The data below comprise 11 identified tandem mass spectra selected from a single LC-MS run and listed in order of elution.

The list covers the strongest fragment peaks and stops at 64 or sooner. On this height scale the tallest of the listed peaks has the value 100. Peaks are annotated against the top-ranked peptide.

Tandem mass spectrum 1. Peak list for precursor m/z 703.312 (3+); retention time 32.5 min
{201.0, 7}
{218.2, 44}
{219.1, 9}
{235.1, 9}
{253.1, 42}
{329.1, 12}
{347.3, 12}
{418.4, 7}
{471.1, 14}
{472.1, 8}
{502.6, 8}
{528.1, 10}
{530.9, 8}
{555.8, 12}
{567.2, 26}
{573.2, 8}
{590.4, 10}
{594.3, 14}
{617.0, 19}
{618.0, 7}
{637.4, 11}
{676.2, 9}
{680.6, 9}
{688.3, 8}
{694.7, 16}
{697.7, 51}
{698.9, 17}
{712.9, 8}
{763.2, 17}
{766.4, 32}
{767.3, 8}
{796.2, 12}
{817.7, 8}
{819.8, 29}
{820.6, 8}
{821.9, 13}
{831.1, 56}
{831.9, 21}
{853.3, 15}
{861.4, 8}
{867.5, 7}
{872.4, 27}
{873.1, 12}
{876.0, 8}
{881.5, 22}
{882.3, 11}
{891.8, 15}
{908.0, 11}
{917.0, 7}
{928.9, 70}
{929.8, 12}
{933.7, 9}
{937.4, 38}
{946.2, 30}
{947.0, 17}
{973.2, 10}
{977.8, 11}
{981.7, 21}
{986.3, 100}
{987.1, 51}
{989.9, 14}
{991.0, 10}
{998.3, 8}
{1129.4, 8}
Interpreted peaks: 986.3 = y16++, 928.9 = y15++, 831.1 = b13++, 697.7 = precursor-H2O+++, 218.2 = y2+, 253.1 = b2+, 766.4 = b12++, 946.2 = b15++, 819.8 = y13++, 872.4 = b14-H2O++, 881.5 = b14++, 981.7 = b16++, 763.2 = y12++, 853.3 = b7+, 471.1 = b4+, 821.9 = b13-H2O++, 347.3 = y3+, 555.8 = b9++, 637.4 = b10++, 235.1 = b2-H2O+, 998.3 = y8+, 688.3 = y6-H2O+, 201.0 = y2-NH3+
Rank 1: HDCDLLREQYEEETEAK - good

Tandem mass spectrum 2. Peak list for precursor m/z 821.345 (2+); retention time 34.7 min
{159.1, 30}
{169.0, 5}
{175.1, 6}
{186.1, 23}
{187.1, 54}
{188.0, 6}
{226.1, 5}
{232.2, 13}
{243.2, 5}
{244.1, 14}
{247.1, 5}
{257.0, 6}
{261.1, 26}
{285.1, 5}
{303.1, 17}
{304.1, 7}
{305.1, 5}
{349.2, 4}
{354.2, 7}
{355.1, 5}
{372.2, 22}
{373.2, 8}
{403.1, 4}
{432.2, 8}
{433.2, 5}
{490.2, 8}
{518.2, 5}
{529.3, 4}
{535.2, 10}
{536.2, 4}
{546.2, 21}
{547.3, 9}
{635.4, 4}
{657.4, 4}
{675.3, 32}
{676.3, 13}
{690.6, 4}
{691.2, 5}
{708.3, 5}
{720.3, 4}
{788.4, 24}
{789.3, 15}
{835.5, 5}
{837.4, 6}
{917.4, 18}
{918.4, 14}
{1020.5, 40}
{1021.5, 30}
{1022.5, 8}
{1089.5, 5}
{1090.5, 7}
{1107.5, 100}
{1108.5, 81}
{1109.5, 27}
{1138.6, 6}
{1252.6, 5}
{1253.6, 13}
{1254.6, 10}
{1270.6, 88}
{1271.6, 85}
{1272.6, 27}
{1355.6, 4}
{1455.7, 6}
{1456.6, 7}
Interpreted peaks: 1107.5 = y10+, 1270.6 = y11+, 1271.6 = y11+ isotope, 1108.5 = y10+ isotope, 187.1 = b2+, 1020.5 = y9+, 675.3 = y6+, 159.1 = a2+, 1021.5 = y9+ isotope, 788.4 = y7+, 372.2 = b4+, 546.2 = y5+, 917.4 = y8+, 303.1 = y3+, 789.3 = y7+ isotope, 244.1 = b3+, 918.4 = y8+ isotope, 232.2 = y2+, 676.3 = y6+ isotope, 535.2 = b5+, 547.3 = y5+ isotope, 373.2 = b4+ isotope, 432.2 = y4+, 354.2 = b4-H2O+, 1090.5 = y10-NH3+, 175.1 = y1+, 1455.7 = y13+, 1089.5 = y10-H2O+, 708.3 = b7-NH3+, 169.0 = b2-H2O+, 518.2 = b5-NH3+, 285.1 = y3-H2O+, 226.1 = b3-H2O+, 1252.6 = y11-H2O+, 536.2 = b5+ isotope, 657.4 = y6-H2O+, 529.3 = y5-NH3+
Rank 1: DAGQYSCEIENEAGR - good

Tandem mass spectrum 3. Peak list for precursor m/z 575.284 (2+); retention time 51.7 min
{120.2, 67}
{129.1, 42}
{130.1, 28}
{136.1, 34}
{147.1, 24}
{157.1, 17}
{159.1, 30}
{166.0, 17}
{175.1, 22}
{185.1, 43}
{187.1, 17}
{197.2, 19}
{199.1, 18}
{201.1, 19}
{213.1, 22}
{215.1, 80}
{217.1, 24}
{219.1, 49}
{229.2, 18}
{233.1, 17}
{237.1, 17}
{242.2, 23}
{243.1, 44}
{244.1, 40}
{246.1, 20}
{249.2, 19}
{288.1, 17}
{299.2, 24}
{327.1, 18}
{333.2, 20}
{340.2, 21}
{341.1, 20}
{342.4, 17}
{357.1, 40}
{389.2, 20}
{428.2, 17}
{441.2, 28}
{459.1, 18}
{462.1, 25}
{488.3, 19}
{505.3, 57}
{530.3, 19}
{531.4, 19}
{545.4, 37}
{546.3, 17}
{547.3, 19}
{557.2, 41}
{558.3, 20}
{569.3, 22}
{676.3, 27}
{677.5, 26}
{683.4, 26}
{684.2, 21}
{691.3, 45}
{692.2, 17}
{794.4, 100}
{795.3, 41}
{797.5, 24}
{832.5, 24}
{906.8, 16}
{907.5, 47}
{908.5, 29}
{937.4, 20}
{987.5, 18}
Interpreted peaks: 794.4 = y7+, 215.1 = a2+, 505.3 = y5+, 907.5 = y8+, 691.3 = y6+, 243.1 = b2+, 129.1 = y1-H2O+, 795.3 = y7+ isotope, 159.1 = imm W, 908.5 = y8+ isotope, 441.2 = b4-H2O+, 147.1 = y1+, 246.1 = y2+, 333.2 = y3+, 229.2 = y2-NH3+, 692.2 = y6+ isotope
Rank 1: ELICWGDSVK - good

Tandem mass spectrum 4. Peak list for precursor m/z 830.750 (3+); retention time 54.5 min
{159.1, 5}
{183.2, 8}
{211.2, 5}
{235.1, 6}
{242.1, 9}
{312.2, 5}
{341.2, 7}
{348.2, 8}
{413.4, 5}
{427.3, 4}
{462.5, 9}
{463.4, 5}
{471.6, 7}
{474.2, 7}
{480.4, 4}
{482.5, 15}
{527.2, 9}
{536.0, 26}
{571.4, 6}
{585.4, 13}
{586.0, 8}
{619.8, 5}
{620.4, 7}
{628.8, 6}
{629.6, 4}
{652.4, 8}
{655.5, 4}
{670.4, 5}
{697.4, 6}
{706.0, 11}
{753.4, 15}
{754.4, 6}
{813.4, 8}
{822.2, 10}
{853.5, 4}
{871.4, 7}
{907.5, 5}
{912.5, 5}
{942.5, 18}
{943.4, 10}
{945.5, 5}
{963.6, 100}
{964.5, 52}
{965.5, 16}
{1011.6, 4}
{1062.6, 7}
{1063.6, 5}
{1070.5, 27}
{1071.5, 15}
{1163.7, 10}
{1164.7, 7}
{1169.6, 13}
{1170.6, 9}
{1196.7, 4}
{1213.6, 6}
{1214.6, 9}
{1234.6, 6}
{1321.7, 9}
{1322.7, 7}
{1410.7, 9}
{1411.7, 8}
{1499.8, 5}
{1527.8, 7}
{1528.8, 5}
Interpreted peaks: 963.6 = y9+, 964.5 = y9+ isotope, 1070.5 = b9+, 536.0 = b9++, 942.5 = b8+, 482.5 = y9++, 1071.5 = b9+ isotope, 753.4 = y7+, 585.4 = b10++, 1169.6 = b10+, 706.0 = b13-H2O++, 1163.7 = y11+, 943.4 = b8+ isotope, 462.5 = y4+, 1410.7 = b13-H2O+, 1170.6 = b10+ isotope, 1321.7 = y13+, 652.4 = y6+, 1062.6 = y10+, 871.4 = b7+, 1164.7 = y11+ isotope, 474.2 = b4+, 1527.8 = b14+, 1322.7 = y13+ isotope, 628.8 = b11++, 571.4 = b5+, 754.4 = y7+ isotope, 1234.6 = y12+, 159.1 = imm W, 1528.8 = b14+ isotope, 1063.6 = y10+ isotope, 945.5 = y9-H2O+, 655.5 = b12-H2O++, 853.5 = b7-H2O+
Rank 1: ETSRPNWAQVSATVPITSCSVEK - good

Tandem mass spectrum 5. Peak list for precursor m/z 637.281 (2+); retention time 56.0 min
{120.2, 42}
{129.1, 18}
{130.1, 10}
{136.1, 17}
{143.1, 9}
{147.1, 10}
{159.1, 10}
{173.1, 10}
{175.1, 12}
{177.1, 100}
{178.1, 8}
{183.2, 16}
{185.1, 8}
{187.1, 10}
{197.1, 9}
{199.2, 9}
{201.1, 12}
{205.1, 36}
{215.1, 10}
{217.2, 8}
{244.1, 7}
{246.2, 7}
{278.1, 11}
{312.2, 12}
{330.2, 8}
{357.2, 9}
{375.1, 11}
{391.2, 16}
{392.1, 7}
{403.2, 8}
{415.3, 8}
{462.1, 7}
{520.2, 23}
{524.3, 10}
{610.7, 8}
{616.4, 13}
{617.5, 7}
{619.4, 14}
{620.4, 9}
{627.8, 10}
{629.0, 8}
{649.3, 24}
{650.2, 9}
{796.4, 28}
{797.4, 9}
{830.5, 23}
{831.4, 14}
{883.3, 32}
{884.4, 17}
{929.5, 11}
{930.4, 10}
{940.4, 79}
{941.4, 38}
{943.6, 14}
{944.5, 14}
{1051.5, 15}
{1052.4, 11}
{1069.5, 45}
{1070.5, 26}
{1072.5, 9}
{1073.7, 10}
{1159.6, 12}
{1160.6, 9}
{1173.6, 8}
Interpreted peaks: 177.1 = a2+, 940.4 = y8+, 1069.5 = y9+, 120.2 = imm F, 941.4 = y8+ isotope, 205.1 = b2+, 883.3 = y7+ or b8+, 796.4 = y6+, 1070.5 = y9+ isotope, 649.3 = y5+, 520.2 = y4+, 391.2 = b4+ or y3+, 1051.5 = y9-H2O+, 175.1 = y1+, 278.1 = y2+, 187.1 = b2-H2O+, 650.2 = y5+ isotope, 797.4 = y6+ isotope
Rank 1: GFEGSFEELCR - good

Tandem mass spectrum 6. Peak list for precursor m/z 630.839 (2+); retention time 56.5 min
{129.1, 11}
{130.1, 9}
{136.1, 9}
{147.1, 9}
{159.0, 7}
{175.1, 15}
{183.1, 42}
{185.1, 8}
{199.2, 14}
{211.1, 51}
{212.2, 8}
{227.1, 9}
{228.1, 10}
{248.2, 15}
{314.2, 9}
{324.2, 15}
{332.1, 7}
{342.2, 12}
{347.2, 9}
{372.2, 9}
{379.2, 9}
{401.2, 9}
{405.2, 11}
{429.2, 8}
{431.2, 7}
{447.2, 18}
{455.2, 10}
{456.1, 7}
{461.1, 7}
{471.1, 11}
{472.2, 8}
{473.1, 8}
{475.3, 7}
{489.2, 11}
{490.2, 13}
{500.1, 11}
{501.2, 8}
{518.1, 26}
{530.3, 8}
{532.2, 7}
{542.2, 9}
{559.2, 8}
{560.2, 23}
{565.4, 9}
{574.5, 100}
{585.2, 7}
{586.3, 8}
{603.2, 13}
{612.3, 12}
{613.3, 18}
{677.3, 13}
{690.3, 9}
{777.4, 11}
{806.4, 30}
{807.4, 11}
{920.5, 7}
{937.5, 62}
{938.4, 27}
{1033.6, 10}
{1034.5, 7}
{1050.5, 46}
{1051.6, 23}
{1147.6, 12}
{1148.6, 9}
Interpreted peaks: 574.5 = y10++ or y5+, 937.5 = y8+, 211.1 = b2+, 1050.5 = y9+, 183.1 = a2+, 806.4 = y7+, 938.4 = y8+ isotope, 1051.6 = y9+ isotope, 248.2 = y2+, 324.2 = b3+, 677.3 = y6+, 1147.6 = y10+, 129.1 = y1-H2O+, 807.4 = y7+ isotope, 455.2 = b4+, 1033.6 = y9-NH3+, 347.2 = y3+, 147.1 = y1+, 1148.6 = y10+ isotope, 920.5 = y8-NH3+, 475.3 = y4+, 1034.5 = y9-NH3+ isotope
Rank 1: LPLMECVQVTK - good

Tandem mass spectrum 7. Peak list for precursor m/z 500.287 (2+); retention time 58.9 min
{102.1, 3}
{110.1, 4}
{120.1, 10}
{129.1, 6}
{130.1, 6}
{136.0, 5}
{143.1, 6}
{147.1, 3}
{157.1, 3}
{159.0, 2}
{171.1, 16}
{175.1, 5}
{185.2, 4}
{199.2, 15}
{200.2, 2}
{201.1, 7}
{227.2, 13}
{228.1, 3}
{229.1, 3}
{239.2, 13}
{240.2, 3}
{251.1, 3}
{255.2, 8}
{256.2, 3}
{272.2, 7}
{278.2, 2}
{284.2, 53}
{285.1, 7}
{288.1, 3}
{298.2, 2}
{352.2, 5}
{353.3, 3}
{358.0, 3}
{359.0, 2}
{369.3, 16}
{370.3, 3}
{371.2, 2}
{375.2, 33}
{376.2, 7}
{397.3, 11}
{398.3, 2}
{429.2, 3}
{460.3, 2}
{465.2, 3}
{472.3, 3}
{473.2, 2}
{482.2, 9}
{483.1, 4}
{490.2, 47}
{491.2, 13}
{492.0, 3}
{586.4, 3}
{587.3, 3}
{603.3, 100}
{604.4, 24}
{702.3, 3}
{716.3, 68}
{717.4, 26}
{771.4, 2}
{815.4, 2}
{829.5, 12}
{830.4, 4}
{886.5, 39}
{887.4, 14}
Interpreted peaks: 603.3 = y5+, 716.3 = y6+, 284.2 = b3+, 490.2 = y4+, 886.5 = y8+, 375.2 = y3+, 717.4 = y6+ isotope, 604.4 = y5+ isotope, 369.3 = a4+, 171.1 = b2+, 887.4 = y8+ isotope, 829.5 = y7+, 397.3 = b4+, 255.2 = y2-NH3+, 272.2 = y2+, 376.2 = y3+ isotope, 143.1 = a2+, 175.1 = y1+, 830.4 = y7+ isotope, 157.1 = y1-H2O+, 472.3 = y4-H2O+, 586.4 = y5-NH3+, 398.3 = b4+ isotope
Rank 1: LGLLLDCPR - good

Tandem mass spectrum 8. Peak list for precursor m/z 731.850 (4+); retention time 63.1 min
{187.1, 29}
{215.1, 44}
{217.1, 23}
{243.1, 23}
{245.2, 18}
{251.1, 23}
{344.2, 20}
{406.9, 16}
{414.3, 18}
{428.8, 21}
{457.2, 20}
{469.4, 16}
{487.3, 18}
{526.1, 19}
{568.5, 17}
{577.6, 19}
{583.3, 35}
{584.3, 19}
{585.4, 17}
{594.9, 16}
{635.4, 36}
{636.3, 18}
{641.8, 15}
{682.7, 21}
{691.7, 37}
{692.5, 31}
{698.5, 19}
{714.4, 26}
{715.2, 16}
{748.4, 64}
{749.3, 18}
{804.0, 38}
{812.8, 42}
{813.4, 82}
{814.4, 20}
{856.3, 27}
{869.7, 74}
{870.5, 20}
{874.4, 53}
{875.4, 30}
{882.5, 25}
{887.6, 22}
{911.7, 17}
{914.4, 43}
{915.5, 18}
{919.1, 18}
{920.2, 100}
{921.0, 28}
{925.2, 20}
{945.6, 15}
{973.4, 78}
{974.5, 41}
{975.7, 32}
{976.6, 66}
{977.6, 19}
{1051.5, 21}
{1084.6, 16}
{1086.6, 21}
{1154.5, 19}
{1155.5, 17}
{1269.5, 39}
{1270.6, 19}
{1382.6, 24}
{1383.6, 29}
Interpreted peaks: 920.2 = y16++, 813.4 = y7+, 973.4 = b9+, 869.7 = y15++, 976.6 = y17++, 748.4 = y13++, 874.4 = b8+, 914.4 = y8+, 812.8 = y14++, 974.5 = b9+ isotope, 1269.5 = y11+, 804.0 = y22+++ or y14-H2O++, 691.7 = y12++, 635.4 = y11++, 583.3 = y5+, 875.4 = b8+ isotope, 856.3 = b8-H2O+, 1382.6 = y12+, 251.1 = b2+, 1051.5 = y9+, 1086.6 = b10+, 814.4 = y7+ isotope, 1270.6 = y11+ isotope, 1154.5 = y10+, 487.3 = b9++ or a4+, 915.5 = y8+ isotope, 414.3 = b3+, 1155.5 = y10+ isotope
Rank 1: IHYTNTSGVLTLEILDCHTDDSGTYR - good

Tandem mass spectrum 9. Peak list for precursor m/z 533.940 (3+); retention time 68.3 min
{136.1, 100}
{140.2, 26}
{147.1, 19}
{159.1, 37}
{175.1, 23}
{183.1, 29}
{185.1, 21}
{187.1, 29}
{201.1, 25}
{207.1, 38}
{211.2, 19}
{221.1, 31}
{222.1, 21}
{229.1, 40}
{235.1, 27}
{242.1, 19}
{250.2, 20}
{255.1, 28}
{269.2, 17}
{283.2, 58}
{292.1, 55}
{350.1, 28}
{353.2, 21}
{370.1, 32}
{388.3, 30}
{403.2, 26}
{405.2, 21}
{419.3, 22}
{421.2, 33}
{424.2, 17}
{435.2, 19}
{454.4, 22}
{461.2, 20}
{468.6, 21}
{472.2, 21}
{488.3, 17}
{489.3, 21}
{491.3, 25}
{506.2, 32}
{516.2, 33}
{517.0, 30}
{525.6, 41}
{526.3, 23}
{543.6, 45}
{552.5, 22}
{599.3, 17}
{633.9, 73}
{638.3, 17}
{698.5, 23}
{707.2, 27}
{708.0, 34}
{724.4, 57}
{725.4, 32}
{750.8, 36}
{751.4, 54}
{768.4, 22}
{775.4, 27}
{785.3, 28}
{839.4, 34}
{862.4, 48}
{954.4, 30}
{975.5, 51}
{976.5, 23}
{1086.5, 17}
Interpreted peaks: 136.1 = imm Y, 633.9 = y10++, 975.5 = y8+, 862.4 = y7+, 159.1 = a2+, 750.8 = y12++, 370.1 = b6++, 388.3 = y6++, 187.1 = b2+, 775.4 = y6+, 707.2 = y11++, 491.3 = y4+, 698.5 = y11-H2O++, 976.5 = y8+ isotope, 552.5 = y9++, 472.2 = y11+++, 250.2 = y2+, 147.1 = y1+, 638.3 = y5+, 488.3 = y8++
Rank 1: VSFYQLSHFLQCK - good

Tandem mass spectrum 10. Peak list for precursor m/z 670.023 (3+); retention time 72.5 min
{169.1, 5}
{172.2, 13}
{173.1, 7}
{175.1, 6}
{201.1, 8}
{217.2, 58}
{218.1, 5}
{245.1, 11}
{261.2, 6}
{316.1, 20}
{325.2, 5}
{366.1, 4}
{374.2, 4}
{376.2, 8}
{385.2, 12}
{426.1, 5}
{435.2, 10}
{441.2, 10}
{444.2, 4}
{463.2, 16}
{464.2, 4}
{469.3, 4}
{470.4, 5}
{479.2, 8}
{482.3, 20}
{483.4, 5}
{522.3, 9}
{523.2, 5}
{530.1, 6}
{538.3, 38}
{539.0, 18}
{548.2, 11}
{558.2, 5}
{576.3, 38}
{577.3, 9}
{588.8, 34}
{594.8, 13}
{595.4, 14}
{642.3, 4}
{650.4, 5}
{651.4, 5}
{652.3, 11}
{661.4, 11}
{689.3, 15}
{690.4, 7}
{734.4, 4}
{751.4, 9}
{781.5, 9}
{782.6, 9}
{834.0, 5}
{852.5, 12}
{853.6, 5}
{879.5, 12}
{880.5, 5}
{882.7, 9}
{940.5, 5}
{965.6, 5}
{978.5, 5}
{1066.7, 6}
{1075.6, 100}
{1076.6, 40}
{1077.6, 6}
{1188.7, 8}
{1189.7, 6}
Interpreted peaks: 1075.6 = y9+, 217.2 = a2+, 1076.6 = y9+ isotope, 538.3 = y9++, 588.8 = y15+++, 689.3 = b6-H2O+, 594.8 = y10++, 385.2 = y3+, 879.5 = y7+, 245.1 = b2+, 782.6 = y13++, 751.4 = y6+, 882.7 = y15++, 522.3 = y4+, 1188.7 = y10+, 376.2 = y6++, 690.4 = b6-H2O+ isotope, 175.1 = y1+, 1189.7 = y10+ isotope, 834.0 = y14++, 651.4 = y11++, 650.4 = y5+, 978.5 = y8+, 880.5 = y7+ isotope, 734.4 = y6-NH3+
Rank 1: MIPCDFLIPVQTQHPIR - good

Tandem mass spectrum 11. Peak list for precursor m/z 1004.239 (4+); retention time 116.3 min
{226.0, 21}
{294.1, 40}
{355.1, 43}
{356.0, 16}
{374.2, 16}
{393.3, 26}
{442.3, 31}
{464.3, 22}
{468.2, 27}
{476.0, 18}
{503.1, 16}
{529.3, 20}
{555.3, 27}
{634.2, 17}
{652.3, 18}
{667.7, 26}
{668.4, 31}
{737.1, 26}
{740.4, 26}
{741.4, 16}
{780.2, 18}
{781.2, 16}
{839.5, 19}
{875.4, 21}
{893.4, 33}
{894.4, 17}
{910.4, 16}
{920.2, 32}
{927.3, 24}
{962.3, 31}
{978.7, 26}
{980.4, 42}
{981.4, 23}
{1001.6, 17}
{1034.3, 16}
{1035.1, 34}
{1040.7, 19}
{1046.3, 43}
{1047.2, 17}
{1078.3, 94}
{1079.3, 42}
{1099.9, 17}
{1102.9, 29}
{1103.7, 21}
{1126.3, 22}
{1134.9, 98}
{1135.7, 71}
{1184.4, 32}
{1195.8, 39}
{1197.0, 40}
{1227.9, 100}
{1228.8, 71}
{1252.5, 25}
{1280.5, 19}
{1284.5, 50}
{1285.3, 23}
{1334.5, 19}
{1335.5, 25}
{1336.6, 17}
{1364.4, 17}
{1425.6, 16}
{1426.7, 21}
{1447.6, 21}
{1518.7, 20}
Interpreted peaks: 1227.9 = y22++, 1134.9 = y20++, 1078.3 = y19++, 1284.5 = y23++, 980.4 = b8+, 294.1 = y2+, 893.4 = b7+, 1184.4 = y21++, 920.2 = y16++, 962.3 = b8-H2O+, 393.3 = y3+, 740.4 = y6+, 981.4 = b8+ isotope, 464.3 = y4+, 1447.6 = b12+, 875.4 = b7-H2O+, 1334.5 = b11+, 839.5 = y7+, 780.2 = b6+, 652.3 = b5+ or y17+++, 634.2 = b5-H2O+, 894.4 = b7+ isotope, 1425.6 = y12+, 910.4 = y8+, 1034.3 = y18++, 503.1 = b4-H2O+, 741.4 = y6+ isotope, 374.2 = b3+
Rank 1: EEDFMQLSPQELISVISNDSLNVEKEEAVFEAVM[+15.9949]K - firm
Calculated monoisotopic mass: 4012.9173 Da | Share of listed intensity explained: 47% | Residues the ladder does not order: E1-D3, F4-Q6, P9-E11, N18-D19, S20-V23, E24-E27, F30-E31, M34-K35

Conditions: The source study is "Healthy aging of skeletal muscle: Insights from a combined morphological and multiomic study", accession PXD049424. Sample source (organism): Homo sapiens. Label-free proteomic profiling of healthy human skeletal muscle biopsies from two groups, to describe molecular differences in muscle under physiological conditions. The proteomes of the two groups were compared as part of a combined morphological, transcriptomic and proteomic study. Recorded for this sample: material: skeletal muscle biopsy; clinical group: healthy (no neuromuscular disorder); extract: whole tissue protein lysate, tryptic digest. Digestion was done with trypsin. Acquisition: HCD on Orbitrap Fusion Lumos. MS2 resolution: low (0.5 m/z tolerance).